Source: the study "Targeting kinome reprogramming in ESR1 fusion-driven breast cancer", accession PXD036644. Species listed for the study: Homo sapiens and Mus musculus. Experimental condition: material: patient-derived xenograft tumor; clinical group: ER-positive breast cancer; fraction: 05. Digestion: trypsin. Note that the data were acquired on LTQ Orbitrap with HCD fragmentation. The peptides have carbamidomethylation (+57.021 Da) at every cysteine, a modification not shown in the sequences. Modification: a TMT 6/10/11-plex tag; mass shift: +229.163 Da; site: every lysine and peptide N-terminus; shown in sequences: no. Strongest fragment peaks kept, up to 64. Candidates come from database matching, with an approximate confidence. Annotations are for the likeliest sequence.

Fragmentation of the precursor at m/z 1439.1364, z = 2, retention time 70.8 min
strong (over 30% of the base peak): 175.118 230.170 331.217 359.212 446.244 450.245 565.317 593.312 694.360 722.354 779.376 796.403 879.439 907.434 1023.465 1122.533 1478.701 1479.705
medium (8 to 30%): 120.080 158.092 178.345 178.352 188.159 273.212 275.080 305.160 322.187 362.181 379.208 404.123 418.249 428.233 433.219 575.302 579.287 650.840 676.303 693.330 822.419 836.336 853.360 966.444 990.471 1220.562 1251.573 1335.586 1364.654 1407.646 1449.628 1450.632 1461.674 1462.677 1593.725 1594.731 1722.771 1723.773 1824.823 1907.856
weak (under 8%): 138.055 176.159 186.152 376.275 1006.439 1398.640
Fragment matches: imm F 120.080; y1-17 158.092; y1 175.118; cleaved tag 230.170; internal-CN 275.080; y2-17 305.160; y2 322.187; a1 331.217; b1 359.212; y3-17 362.181; y3 379.208; internal-CNE 404.123; a2 418.249; b2-18 428.233; y4-17 433.219; b2 446.244; y4 450.245; a3 565.317; b3-18 575.302; y5 579.287; b3 593.312; y6-17 676.303; y6 693.330; a4 694.360; b4 722.354; b5 779.376; y7-17 836.336; y7 853.360; a6 879.439; b6 907.434; y8 966.444; b7-64 990.471; y9-17 1006.439; y9 1023.465; y10 1122.533; b9-64 1220.562; y11 1251.573; b10-64 1335.586; y12 1364.654; b11-64 1449.628; b11-64 isotope 1450.632; y13-17 1461.674; y13-17 isotope 1462.677; y13 1478.701; y13 isotope 1479.705; y14 1593.725; y14 isotope 1594.731; y15 1722.771; y15 isotope 1723.773
Best candidate: ESFEGQM[Oxidation]TEDNIEVGICNEAGFR - 90%
PTMs: oxidation on M7
Elemental formula: C117[13C]4H186N31[15N]O45S2
Bonds covered: 21 of 22
Precursor neutral mass: 2876.258 Da
Order taken from the database: M7-T8